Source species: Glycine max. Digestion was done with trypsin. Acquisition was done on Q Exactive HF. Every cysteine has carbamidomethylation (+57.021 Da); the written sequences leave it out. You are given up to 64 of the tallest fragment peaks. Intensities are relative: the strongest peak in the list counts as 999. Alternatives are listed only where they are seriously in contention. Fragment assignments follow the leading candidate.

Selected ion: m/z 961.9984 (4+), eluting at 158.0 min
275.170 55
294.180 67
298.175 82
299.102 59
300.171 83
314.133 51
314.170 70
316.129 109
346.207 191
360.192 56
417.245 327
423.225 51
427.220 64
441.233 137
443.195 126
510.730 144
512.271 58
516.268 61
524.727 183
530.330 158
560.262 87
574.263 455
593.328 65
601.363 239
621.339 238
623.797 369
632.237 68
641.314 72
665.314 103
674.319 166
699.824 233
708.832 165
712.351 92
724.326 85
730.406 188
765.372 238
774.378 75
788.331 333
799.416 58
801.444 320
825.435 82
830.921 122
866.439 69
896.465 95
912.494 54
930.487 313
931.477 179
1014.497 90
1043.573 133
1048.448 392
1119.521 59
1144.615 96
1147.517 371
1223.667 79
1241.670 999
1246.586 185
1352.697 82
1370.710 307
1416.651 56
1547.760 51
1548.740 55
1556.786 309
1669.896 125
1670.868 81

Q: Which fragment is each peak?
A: 275.170 is y2 +QK, 346.207 is y3 +A, 417.245 is y4 +A, 530.330 is y5 +L, 601.363 is y6 +A, 730.406 is y7 +E, 801.444 is y8 +A, 930.487 is y9 +E, 1043.573 is y10 +L, 1144.615 is y11 +T, 1241.670 is y12 +P, 621.339 is y12++, 1370.710 is y13 +E, 1556.786 is y14 +W, 788.331 is b7, 443.195 is b8++ +P, 1048.448 is b9 +Y, 524.727 is b9++, 1147.517 is b10 +V, 574.263 is b10++, 1246.586 is b11 +V, 623.797 is b11++, 674.319 is b12++ +T, 1547.760 is b14 +SL, 774.378 is b14++, 830.921 is b15++ +L, 866.439 is b16++ +A, 1223.667 is y12-H2O, 1352.697 is y13-H2O, 665.314 is b12-H2O++, 1416.651 is b13-H2O, 708.832 is b13-H2O++, 765.372 is b14-H2O++, 1119.521 is a10, 300.171 is internal LW, 314.170 is internal LAE, 316.129 is internal WE, 360.192 is internal PYV, 441.233 is internal EPTL, 512.271 is internal PTLEA, 632.237 is internal PASNM[+15.9949]D, 641.314 is internal PTLEAE

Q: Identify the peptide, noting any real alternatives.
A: {"RPASNM[+15.9949]DPYVVTSLLAETTLLWEPTLEAEALAAQK": "very high"}

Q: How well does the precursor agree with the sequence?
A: +1.0 ppm, based on a calculated m/z of 961.9974.

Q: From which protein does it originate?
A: Glutamine synthetase (LOC100780873, I1MFC4), residues 393 to 427 (shared; other genes: 1).